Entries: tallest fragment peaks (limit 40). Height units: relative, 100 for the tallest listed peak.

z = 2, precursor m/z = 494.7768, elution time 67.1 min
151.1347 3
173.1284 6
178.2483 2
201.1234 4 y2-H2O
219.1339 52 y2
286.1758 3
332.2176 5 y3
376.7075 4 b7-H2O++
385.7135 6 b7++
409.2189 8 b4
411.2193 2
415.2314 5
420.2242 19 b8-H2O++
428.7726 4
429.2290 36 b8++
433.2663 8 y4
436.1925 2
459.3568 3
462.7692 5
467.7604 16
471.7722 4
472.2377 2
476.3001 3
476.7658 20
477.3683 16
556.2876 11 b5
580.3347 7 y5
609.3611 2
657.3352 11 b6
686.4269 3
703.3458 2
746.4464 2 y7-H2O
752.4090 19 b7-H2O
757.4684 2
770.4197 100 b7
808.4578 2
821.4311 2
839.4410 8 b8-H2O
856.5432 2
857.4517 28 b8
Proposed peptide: SHAIFTISI (confidence 50%); else SHAIFTISL (confidence 50%)
Observed mass: 987.539 Da

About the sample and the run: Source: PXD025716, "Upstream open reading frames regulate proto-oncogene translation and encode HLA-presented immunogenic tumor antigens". Sample from Homo sapiens. The sample: material: CD34-enriched hematopoietic progenitor cells from mobilized blood; clinical group: benign (no hematological malignancy); extract: HLA class I peptides (W6/32 immunoaffinity); method: nano-LC-MS/MS, Orbitrap Fusion Lumos, CID, positive. The peptides were measured without protease digestion. Fragment ions were generated by CID.